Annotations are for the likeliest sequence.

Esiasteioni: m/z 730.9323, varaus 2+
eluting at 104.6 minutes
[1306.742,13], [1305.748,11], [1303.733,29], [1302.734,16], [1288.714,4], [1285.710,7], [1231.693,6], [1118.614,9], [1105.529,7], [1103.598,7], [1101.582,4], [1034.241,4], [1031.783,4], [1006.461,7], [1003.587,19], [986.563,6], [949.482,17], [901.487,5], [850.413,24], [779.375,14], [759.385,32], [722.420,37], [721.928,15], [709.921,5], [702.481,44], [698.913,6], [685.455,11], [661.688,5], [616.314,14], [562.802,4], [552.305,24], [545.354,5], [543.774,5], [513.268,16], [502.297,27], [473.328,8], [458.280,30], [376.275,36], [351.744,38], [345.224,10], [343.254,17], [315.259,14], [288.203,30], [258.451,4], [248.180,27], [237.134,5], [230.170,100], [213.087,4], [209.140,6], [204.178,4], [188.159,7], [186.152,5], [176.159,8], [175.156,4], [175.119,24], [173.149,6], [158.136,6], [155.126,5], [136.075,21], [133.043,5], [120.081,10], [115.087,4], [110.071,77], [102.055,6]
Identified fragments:
376.275,y1
702.481,y4
351.744,y4++
1003.587,y6
502.297,y6++
1118.614,y7
343.254,b1
458.280,b2
759.385,b4
685.455,y4-NH3
986.563,y6-NH3
1101.582,y7-NH3
315.259,a1
721.928,precursor-H2O++
722.420,precursor-NH3++
230.170,tag ion
Rank 1: [TMT6plex]-LDWDGIRK[TMT6plex]
Chance of being right: 0.90
Molecular formula: C61[13C]8H111N15[15N]2O17
Explained intensity: 45%
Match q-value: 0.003
Protein match: Lysophosphatidylcholine acyltransferase 2 (Lpcat2, Q8BYI6)
Taxon: Mus musculus
Observed mass: 1459.850 Da
Stretches of unproven order: W3-D4, G5-R7

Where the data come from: This one is from Mus musculus. Conditions of this sample: material: primary lung fibroblasts; tmt channels: control, hypoosmotic, hyperosmotic, low temperature, high temperature (duplicates) mixed in one run. Digested with trypsin. Mass spectrometer: Q Exactive. Fragmentation method: HCD.